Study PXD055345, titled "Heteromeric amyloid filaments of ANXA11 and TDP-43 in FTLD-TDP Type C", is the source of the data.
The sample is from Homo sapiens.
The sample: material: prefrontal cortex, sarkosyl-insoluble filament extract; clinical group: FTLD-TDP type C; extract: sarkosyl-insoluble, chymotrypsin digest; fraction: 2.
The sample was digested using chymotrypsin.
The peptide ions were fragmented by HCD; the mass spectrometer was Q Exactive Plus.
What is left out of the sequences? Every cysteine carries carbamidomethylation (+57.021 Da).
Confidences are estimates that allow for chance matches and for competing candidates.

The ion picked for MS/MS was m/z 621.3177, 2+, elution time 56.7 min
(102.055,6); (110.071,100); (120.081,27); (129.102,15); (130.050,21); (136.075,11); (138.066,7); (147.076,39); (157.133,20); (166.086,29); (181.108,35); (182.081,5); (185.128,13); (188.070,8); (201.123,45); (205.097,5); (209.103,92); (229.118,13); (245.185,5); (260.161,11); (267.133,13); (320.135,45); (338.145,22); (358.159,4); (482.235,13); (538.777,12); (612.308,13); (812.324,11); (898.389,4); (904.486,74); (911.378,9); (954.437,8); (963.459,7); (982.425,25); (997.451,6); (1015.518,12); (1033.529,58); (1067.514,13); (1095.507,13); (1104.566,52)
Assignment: HAEPSRVGELF 0.99
Elemental formula: C55H84N16O17
Theoretical neutral mass: 1240.6200 Da
Bonds covered: 5 of 10
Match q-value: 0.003
Neutral mass: 1240.621 Da
Peptide ends: one end was not made by the enzyme
Order not shown by the fragments: P4-E9
Peak assignments: y1 = 166.086; y8 = 904.486; y9 = 1033.529; y10 = 1104.566; b2 = 209.103; b3 = 338.145; b9 = 963.459; b9++ = 482.235; b10++ = 538.777; y9-H2O = 1015.518; b3-H2O = 320.135; a2 = 181.108; p-H2O++ = 612.308; E immonium = 102.055; H immonium = 110.071; F immonium = 120.081